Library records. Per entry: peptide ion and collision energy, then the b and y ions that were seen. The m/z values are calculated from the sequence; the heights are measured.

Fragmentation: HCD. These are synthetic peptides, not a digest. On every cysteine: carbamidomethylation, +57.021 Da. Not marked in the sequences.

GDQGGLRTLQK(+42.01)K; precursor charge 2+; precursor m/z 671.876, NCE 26
147.113  10 = y_1, 317.218  18 = y_2, 445.277  3 = y_3, 493.311  1 = y_8++,
521.822  4 = y_9++, 558.361  1 = y_4, 585.851  100 = y_10++, 598.823  12 = b_11++,
643.365  3 = y_11++, 659.409  1 = y_5, 684.342  4 = b_7, 815.510  3 = y_6,
898.474  9 = b_9, 985.615  1 = y_8, 1026.533  21 = b_10, 1042.637  5 = y_9,
1196.638  14 = b_11

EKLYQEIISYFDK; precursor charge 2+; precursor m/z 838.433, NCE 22
147.113  34 = y_1, 258.145  40 = b_2, 262.140  38 = y_2, 371.229  97 = b_3,
409.208  43 = y_3, 534.292  49 = b_4, 572.271  31 = y_4, 659.304  100 = y_5,
662.351  20 = b_5, 772.388  56 = y_6, 773.911  41 = y_12++, 791.393  19 = b_6,
885.472  45 = y_7, 904.477  28 = b_7, 1014.514  49 = y_8, 1017.562  66 = b_8,
1104.594  23 = b_9, 1142.573  73 = y_9, 1267.657  12 = b_10, 1305.636  99 = y_10,
1414.725  11 = b_11, 1418.720  81 = y_11, 1529.752  19 = b_12

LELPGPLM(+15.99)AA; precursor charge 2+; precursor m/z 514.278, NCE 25
161.092  23 = y_2, 243.134  97 = b_2, 308.127  12 = y_3, 356.218  30 = b_3,
453.271  2 = b_4, 510.292  7 = b_5, 518.264  7 = y_5, 575.286  10 = y_6,
607.345  2 = b_6, 672.339  100 = y_7, 720.429  14 = b_7, 785.423  13 = y_8,
867.464  23 = b_8, 938.502  4 = b_9

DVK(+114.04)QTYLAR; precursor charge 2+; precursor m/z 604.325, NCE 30
175.119  12 = y_1, 215.103  6 = b_2, 246.156  15 = y_2, 359.240  13 = y_3,
457.241  31 = b_3, 497.277  79 = y_7++, 522.303  23 = y_4, 546.812  10 = y_8++,
585.299  3 = b_4, 623.351  57 = y_5, 751.410  100 = y_6, 993.548  33 = y_7

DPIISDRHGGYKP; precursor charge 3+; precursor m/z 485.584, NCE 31
116.071  100 = y_1, 213.087  60 = b_2, 244.166  11 = y_2, 326.171  52 = b_3,
407.720  8 = y_7++, 439.255  6 = b_4, 465.233  5 = y_8++, 467.741  3 = b_8++,
508.749  73 = y_9++, 521.272  4 = y_5, 524.762  4 = b_10++, 565.291  95 = y_10++,
606.294  5 = b_11++, 621.833  58 = y_11++, 658.331  2 = y_6, 670.341  10 = b_12++,
1016.491  9 = y_9, 1129.575  2 = y_10

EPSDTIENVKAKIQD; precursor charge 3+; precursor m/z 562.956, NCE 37
134.045  30 = y_1, 227.103  5 = b_2, 262.103  62 = y_2, 351.711  10 = y_6++,
375.187  27 = y_3, 401.245  10 = y_7++, 458.267  35 = y_8++, 503.282  38 = y_4,
522.788  90 = y_9++, 574.320  90 = y_5, 579.330  48 = y_10++, 629.854  52 = y_11++,
687.367  20 = y_12++, 702.414  100 = y_6, 730.883  35 = y_13++, 801.483  27 = y_7,
915.526  40 = y_8, 1044.568  50 = y_9

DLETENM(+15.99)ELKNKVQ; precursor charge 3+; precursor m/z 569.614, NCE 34
147.076  94 = y_1, 229.118  100 = b_2, 246.145  44 = y_2, 358.161  12 = b_3,
374.240  19 = y_3, 488.283  25 = y_4, 503.273  12 = y_8++, 560.295  38 = y_9++,
624.816  25 = y_10++, 675.340  56 = y_11++, 729.462  12 = y_6, 731.348  25 = b_12++,
739.861  38 = y_12++, 858.504  12 = y_7

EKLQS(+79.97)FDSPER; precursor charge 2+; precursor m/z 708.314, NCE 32
175.119  39 = y_1, 258.145  21 = b_2, 371.229  62 = b_3, 401.214  41 = y_3,
488.246  100 = y_4, 499.287  8 = b_4, 603.273  26 = y_5, 750.342  37 = y_6,
917.340  18 = y_7, 1158.483  18 = y_9

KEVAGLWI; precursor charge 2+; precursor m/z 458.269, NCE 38
132.102  100 = y_1, 258.145  27 = b_2, 318.181  22 = y_2, 357.213  17 = b_3,
428.250  17 = b_4, 485.272  26 = b_5, 598.356  71 = b_6, 784.435  8 = b_7

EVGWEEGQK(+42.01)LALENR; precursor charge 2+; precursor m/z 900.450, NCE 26
175.119  11 = y_1, 229.118  9 = b_2, 286.140  16 = b_3, 289.162  48 = y_2,
418.204  69 = y_3, 472.219  14 = b_4, 531.289  69 = y_4, 535.801  1 = y_9++,
600.323  2 = y_10++, 601.262  14 = b_5, 602.326  100 = y_5, 664.844  4 = y_11++,
715.410  62 = y_6, 730.304  7 = b_6, 757.884  7 = y_12++, 786.394  7 = y_13++,
787.326  3 = b_7, 835.928  1 = y_14++, 885.515  45 = y_7, 915.384  6 = b_8,
1013.574  16 = y_8, 1070.595  77 = y_9, 1085.490  7 = b_9, 1198.574  6 = b_10,
1199.638  67 = y_10, 1269.611  5 = b_11, 1328.680  55 = y_11, 1382.695  2 = b_12,
1511.738  1 = b_13, 1514.760  2 = y_12, 1571.781  10 = y_13

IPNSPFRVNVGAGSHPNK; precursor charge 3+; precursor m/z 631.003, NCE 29
147.113  14 = y_1, 211.144  19 = b_2, 261.156  5 = y_2, 320.164  2 = y_6++,
325.187  5 = b_3, 355.683  2 = y_7++, 358.208  53 = y_3, 384.193  7 = y_8++,
412.219  7 = b_4, 433.728  5 = y_9++, 495.267  2 = y_4, 513.280  7 = b_9++,
562.814  2 = b_10++, 582.299  14 = y_5, 618.334  5 = y_12++, 639.321  9 = y_6,
691.868  2 = y_13++, 710.358  9 = y_7, 740.394  74 = y_14++, 767.379  30 = y_8,
783.910  70 = y_15++, 840.932  100 = y_16++, 866.448  5 = y_9, 889.458  70 = y_17++